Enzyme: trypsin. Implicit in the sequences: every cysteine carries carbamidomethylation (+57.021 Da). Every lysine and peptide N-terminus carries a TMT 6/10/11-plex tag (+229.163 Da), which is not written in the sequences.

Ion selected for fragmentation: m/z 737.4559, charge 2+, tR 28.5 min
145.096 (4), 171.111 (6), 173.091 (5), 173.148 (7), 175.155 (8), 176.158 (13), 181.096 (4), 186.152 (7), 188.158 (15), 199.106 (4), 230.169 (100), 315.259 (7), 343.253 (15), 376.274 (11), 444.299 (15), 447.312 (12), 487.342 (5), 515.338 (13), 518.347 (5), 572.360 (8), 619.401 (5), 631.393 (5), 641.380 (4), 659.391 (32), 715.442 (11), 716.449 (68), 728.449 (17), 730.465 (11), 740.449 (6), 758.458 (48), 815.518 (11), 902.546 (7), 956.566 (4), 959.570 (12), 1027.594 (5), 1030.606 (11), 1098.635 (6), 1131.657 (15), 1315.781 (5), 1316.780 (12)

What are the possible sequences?
LTAGSVPTAAK
Reliability: firm
Alternatives: none close

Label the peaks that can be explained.
145.096 -> internal TA-CO, 171.111 -> internal PT-CO, 173.091 -> internal TA, 181.096 -> internal PT-H2O, 199.106 -> internal PT, 230.169 -> whole tag, 315.259 -> a1, 343.253 -> b1, 376.274 -> y1, 444.299 -> b2, 447.312 -> y2, 487.342 -> a3, 515.338 -> b3, 518.347 -> y3, 572.360 -> b4, 619.401 -> y4, 631.393 -> a5, 641.380 -> b5-H2O, 659.391 -> b5, 716.449 -> y5, 728.449 -> precursor-H2O(2+), 730.465 -> a6, 740.449 -> b6-H2O, 758.458 -> b6, 815.518 -> y6, 902.546 -> y7, 956.566 -> b8, 959.570 -> y8, 1027.594 -> b9, 1030.606 -> y9, 1098.635 -> b10, 1131.657 -> y10